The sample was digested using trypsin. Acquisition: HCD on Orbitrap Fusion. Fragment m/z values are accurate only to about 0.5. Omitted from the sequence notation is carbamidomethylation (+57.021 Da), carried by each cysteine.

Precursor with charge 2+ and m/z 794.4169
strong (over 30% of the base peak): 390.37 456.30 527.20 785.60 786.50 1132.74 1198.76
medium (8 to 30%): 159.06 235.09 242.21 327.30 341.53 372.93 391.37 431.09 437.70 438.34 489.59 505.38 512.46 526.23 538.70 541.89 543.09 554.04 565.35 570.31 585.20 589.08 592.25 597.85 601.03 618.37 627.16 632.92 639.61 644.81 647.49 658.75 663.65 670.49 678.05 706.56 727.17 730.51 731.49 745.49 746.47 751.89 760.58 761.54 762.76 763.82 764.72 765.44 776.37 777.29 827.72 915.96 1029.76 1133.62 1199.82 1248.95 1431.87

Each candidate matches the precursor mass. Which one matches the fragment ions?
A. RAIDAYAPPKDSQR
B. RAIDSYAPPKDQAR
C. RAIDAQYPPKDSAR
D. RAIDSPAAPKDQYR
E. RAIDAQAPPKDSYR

Option A.

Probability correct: 99%
Assignments:
  390.37 y3
  391.37 y3 isotope
  438.34 b4-H2O
  456.30 b4
  505.38 y4
  730.51 y6
  731.49 y6 isotope
  761.54 b7
  785.60 p-H2O^2+
  1132.74 y10
  1133.62 y10 isotope
  1198.76 b11
  1199.82 b11 isotope
  1431.87 y13